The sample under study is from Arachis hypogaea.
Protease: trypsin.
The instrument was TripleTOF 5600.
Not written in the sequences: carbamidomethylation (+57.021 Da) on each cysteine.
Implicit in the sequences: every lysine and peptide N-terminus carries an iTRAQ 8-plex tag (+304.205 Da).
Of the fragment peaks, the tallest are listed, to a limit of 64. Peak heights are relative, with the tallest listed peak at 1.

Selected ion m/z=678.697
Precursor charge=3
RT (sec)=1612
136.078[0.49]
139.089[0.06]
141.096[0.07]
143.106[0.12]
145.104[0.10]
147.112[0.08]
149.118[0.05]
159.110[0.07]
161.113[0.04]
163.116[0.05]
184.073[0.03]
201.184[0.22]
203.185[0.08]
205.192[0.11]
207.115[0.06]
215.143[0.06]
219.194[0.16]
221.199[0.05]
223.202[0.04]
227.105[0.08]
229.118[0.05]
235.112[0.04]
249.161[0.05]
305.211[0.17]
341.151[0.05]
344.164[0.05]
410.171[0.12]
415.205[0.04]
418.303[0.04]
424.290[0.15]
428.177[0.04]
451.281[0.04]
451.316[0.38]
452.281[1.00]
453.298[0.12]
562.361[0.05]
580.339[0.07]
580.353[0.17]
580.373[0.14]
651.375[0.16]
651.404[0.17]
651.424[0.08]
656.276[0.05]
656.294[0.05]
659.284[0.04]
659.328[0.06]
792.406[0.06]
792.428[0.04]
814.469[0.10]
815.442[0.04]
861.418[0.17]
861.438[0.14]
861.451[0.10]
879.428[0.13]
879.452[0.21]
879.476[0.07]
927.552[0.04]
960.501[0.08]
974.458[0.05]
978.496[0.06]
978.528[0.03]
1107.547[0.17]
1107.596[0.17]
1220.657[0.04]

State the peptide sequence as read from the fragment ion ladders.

The precursor at m/z 678.697 with charge 3+ has a neutral mass of 2033.069 Da.

y ladder, starting at 19.018 for water plus a proton, read from the C-terminus:
y1 451.316: +432.298 = K(+304.21)
y2 580.353: +129.037 = E
y3 651.404: +71.051 = A
y4 814.469: +163.065 = Y
y5 927.552: +113.083 = L/I
Beyond the last y ion, up to the whole peptide (MH+): 1106.52 = a stretch that the mass alone does not identify

Here is the b series, read from the N-terminus and starting from a proton (1.007):
b1 452.281: +451.274 = F with the terminal +304.21
b ion 792.428: +340.147 = a stretch that the mass alone does not identify
b ion 879.452: +87.024 = S
b ion 978.528: +99.076 = V
b ion 1220.657: +242.129 = perhaps E + L/I (order unknown)

The complement of y 927.552 lies 129.00 from b 978.528: E

So far the sequence reads F[gap 340.147]SVELYAEK, with masses in place of the unread parts. L = Leu or Ile.

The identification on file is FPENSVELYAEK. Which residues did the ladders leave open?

340.147: PEN, 340.138 by calculation
Whole peptide: calculated 2033.093 Da, measured 2033.069.

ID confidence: 99%
Peaks accounted for:
| m/z | ion |
|---|---|
| 452.281 | b1+ |
| 136.078 | imm. Y |
| 451.316 | y1+ |
| 879.452 | b5+ |
| 1107.547 | b7+ |
| 580.353 | y2+ |
| 651.404 | y3+ |
| 424.290 | a1+ |
| 861.438 | b5-H2O+ |
| 814.469 | y4+ |
| 227.105 | internal PE |
| 960.501 | b6-H2O+ |
| 656.294 | internal PENSVE |
| 562.361 | y2-H2O+ |
| 229.118 | internal VE |
| 341.151 | internal PEN |
| 1220.657 | b8+ |
| 792.428 | b4+ |
| 428.177 | internal PENS |
| 927.552 | y5+ |
| 978.528 | b6+ |